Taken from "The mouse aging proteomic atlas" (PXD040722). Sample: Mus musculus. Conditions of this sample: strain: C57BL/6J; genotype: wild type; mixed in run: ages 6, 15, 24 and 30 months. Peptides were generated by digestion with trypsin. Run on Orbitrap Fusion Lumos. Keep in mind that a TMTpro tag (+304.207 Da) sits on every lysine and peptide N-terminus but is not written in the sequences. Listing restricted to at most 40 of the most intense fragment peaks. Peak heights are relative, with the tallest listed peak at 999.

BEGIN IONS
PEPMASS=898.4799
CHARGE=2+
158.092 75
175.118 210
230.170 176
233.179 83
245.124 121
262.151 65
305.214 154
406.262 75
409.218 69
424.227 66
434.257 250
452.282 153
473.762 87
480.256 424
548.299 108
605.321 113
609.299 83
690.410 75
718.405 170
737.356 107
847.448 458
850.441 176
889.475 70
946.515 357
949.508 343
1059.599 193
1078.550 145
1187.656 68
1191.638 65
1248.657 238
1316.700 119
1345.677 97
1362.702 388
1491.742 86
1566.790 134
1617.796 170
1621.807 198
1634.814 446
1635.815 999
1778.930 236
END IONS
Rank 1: ENGLEVLQEAFSR
Match confidence: 99%
Runners-up: none found
Modified residues: only the fixed ones
Chemical formula: C72[13C]7H127N19[15N]2O26
Calculated monoisotopic mass: 1794.9437 Da
Precursor error: +0.9 ppm
Intensity explained: 63%
Cleavages seen: 12 of 12
From protein: DnaJ heat shock protein family (Hsp40) member C13 (Dnajc13, D4AFX7)
Location: 1448-1460
Protein's organism: Mus musculus
Precursor neutral mass: 1794.945 Da
Labelled peaks: {"y1-17": 158.09, "y1": 175.12, "y2-17": 245.12, "y2": 262.15, "tag ion": 305.21, "a1": 406.26, "y3": 409.22, "b1": 434.26, "y4": 480.26, "b2": 548.30, "b3": 605.32, "y5": 609.30, "a4": 690.41, "b4": 718.41, "y6": 737.36, "b5": 847.45, "y7": 850.44, "prec-18^2+": 889.48, "b6": 946.52, "y8": 949.51, "b7": 1059.60, "y9": 1078.55, "b8": 1187.66, "y10": 1191.64, "y11": 1248.66, "b9": 1316.70, "y12-17": 1345.68, "y12": 1362.70}